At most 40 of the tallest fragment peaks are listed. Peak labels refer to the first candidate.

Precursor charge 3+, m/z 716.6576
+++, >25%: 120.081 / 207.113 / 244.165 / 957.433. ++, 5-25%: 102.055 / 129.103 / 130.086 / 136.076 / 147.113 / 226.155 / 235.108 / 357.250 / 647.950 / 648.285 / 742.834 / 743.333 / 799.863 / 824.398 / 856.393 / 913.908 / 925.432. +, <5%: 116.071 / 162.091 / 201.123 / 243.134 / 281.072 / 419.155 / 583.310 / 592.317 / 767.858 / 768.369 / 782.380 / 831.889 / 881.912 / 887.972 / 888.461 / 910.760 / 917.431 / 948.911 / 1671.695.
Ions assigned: 207.113 (a2), 957.433 (y17²⁺), 244.165 (y2), 120.081 (imm. F), 235.108 (b2), 925.432 (y17-CH4SO²⁺), 136.076 (imm. Y), 129.103 (y1-H2O), 147.113 (y1), 799.863 (y14²⁺), 856.393 (y15²⁺), 357.250 (y3), 130.086 (y1-NH3), 913.908 (y16²⁺), 226.155 (y2-H2O), 824.398 (y15-CH4SO²⁺), 743.333 (y13²⁺ 13C), 742.834 (y13²⁺), 782.380 (y6), 881.912 (y16-CH4SO²⁺), 767.858 (y14-CH4SO²⁺), 948.911 (y17-NH3²⁺), 419.155 (b4-H2O)
Interpretation: SFSDLNSTRGDADM[Oxidation]YDLPK
Reliability: 0.99
Other contenders: -
Elemental formula: C90H138N24O35S; Matched intensity: 85%; Observed mass: 2146.951 Da

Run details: The sample was sourced from Homo sapiens. Experimental condition: material: colorectal tissue, microdissected cells (FFPE); clinical group: cancer. Fragmentation type: HCD.